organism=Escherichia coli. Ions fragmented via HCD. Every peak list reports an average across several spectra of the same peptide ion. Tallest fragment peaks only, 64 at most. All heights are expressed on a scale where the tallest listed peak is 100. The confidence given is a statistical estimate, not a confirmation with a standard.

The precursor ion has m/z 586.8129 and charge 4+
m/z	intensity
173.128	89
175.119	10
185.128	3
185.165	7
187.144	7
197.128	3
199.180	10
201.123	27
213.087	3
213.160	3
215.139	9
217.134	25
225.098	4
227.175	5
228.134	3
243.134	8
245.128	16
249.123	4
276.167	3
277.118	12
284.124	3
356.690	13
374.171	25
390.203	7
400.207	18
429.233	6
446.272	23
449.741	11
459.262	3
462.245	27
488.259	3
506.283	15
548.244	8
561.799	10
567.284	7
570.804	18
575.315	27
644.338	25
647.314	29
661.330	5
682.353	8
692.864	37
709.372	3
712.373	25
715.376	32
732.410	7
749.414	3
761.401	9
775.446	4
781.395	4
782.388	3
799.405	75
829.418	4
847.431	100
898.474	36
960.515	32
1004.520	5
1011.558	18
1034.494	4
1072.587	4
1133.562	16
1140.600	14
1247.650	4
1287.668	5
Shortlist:
  SLVERFDIPFELVSHEGLTR (firm)
Formula: C106H166N28O32
Calculated monoisotopic mass: 2343.2223 Da
Explained intensity: 87%
Protein match: Formyltetrahydrofolate deformylase (purU, P37051)
Protein's organism: Escherichia coli
Matched peaks: 173.128 a2, 175.119 y1, 185.165 int. LV-CO, 187.144 int. LT-CO, 197.128 int. LT-H2O, 201.123 b2, 213.160 int. LV, 215.139 int. LT, 217.134 int. PF-CO, 225.098 int. SH, 243.134 int. EL, 245.128 int. PF, 249.123 int. FE-CO, 276.167 y2, 277.118 int. FE, 356.690 y6^2, 374.171 int. PFE, 390.203 int. FEL, 400.207 y7^2, 429.233 b4, 446.272 y4, 449.741 y8^2, 462.245 y12^3, 506.283 y9^2, 548.244 int. ERFD, 561.799 y10-H2O^2, 570.804 y10^2, 575.315 y5, 644.338 y11^2, 682.353 y17^3, 692.864 y12^2, 712.373 y6, 715.376 y18^3, 732.410 b6, 781.395 y7-H2O, 782.388 y7-H2O iso1, 799.405 y7, 829.418 b7-H2O, 847.431 b7, 898.474 y8, 960.515 b8, 1011.558 y9, 1140.600 y10, 1287.668 y11